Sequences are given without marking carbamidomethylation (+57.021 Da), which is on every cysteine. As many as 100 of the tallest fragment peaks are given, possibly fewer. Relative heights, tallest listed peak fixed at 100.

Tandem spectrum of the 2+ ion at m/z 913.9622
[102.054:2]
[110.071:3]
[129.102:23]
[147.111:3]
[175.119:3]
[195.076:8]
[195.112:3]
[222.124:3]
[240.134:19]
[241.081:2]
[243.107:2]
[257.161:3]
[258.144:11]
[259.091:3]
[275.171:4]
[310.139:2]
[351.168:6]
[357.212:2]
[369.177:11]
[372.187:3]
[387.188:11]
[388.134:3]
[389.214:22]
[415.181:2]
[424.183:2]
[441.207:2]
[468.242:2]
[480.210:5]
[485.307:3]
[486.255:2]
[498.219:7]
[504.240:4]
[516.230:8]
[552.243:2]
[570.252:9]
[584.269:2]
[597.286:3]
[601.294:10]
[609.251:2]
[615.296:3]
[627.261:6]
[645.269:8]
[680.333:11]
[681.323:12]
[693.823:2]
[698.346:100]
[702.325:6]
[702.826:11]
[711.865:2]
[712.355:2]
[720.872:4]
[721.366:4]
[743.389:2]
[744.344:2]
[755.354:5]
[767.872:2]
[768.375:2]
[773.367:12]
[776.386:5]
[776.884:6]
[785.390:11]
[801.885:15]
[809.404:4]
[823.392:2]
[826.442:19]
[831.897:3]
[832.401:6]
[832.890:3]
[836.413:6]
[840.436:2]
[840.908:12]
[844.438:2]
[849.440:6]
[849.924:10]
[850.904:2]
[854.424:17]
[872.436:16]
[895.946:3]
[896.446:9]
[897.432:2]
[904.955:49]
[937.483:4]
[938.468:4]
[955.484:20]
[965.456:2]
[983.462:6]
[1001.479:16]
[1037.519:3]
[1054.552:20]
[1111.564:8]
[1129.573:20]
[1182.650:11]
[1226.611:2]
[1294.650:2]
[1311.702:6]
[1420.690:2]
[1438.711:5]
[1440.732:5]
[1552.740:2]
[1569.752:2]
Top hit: EKEEEKVEKPPDNQK
Certainty: 99%
Modified residues: none
Monoisotopic mass: 1825.9058 Da
Intensity explained: 80%
Source protein: THO complex subunit 2 (THOC2, Q8NI27)
Residues: 331-345
Protein's organism: Homo sapiens
Measured neutral mass: 1825.910 Da
Annotation:
147.111  y1
275.171  y2
389.214  y3
504.240  y4
601.294  y5
698.346  y6
826.442  y7
955.484  y8
1054.552  y9
1182.650  y10
1311.702  y11
1440.732  y12
720.872  y12^2
785.390  y13^2
849.440  y14^2
258.144  b2
387.188  b3
516.230  b4
645.269  b5
773.367  b6
872.436  b7
1001.479  b8
1129.573  b9
1438.711  b12
1552.740  b13
776.884  b13^2
840.908  b14^2
129.102  y1-H2O
257.161  y2-H2O
372.187  y3-NH3
584.269  y5-NH3
680.333  y6-H2O
681.323  y6-NH3
1037.519  y9-NH3
711.865  y12-H2O^2
712.355  y12-NH3^2
776.386  y13-H2O^2
840.436  y14-H2O^2
240.134  b2-H2O
369.177  b3-H2O
498.219  b4-H2O
627.261  b5-H2O
755.354  b6-H2O
854.424  b7-H2O
983.462  b8-H2O
1111.564  b9-H2O
1420.690  b12-H2O
767.872  b13-H2O^2
831.897  b14-H2O^2
832.401  b14-NH3^2
102.054  a1
844.438  a7
904.955  p-H2O^2
195.112  internal PP
241.081  internal EE-H2O
243.107  internal NQ
259.091  internal EE
310.139  internal PPD
357.212  internal EKV
388.134  internal EEE
424.183  internal PPDN
485.307  internal KVEK
486.255  internal EEKV
552.243  internal PPDNQ
768.375  b13-H2O^2 isotope

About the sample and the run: Taxonomy: Homo sapiens. Conditions of this sample: run type: fraction series; strain: MHCC97H; material: cells; health: hepatocellular carcinoma; method: Q Exactive, data-dependent LC-MS/MS. Peptide fragmentation: HCD.